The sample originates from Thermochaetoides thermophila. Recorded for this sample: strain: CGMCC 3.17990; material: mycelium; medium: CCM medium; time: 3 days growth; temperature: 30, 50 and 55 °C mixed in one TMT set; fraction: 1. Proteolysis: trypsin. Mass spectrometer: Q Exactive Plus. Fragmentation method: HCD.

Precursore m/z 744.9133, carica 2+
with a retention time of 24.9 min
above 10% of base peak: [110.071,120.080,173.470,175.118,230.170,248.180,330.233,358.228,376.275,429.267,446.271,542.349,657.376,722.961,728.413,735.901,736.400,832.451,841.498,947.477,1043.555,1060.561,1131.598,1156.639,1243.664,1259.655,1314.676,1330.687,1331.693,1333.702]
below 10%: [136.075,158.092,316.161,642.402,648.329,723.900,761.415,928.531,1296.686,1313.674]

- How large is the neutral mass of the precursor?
  The calculation (m/z − 1.00728) × 2 returns 1487.812 Da.

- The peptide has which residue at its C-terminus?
  Arginine, R.

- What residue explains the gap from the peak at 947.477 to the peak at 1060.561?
  For a gap of 113.084, the match is leucine or isoleucine (L/I), with residue mass 113.084.

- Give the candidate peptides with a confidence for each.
  (tmt)-QAIDALSDLSAR [high]

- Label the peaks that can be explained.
  158.092 = y1-NH3 | 175.118 = y1 | 230.170 = intact tag | 316.161 = y3-NH3 | 330.233 = a1 | 358.228 = b1 | 429.267 = b2 | 446.271 = y4 | 542.349 = b3 | 648.329 = y6 | 657.376 = b4 | 728.413 = b5 | 735.901 = parent-H2O²⁺ | 736.400 = parent-NH3²⁺ | 761.415 = y7 | 832.451 = y8 | 841.498 = b6 | 928.531 = b7 | 947.477 = y9 | 1043.555 = b8 | 1060.561 = y10 | 1131.598 = y11 | 1156.639 = b9 | 1243.664 = b10 | 1296.686 = b11-H2O

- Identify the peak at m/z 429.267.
  The m/z 429.267 peak is b2, meaning the first 2 residues (QA), charge 1+.

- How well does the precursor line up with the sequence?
  With a calculated m/z of 744.9146, the error comes to -1.8 ppm.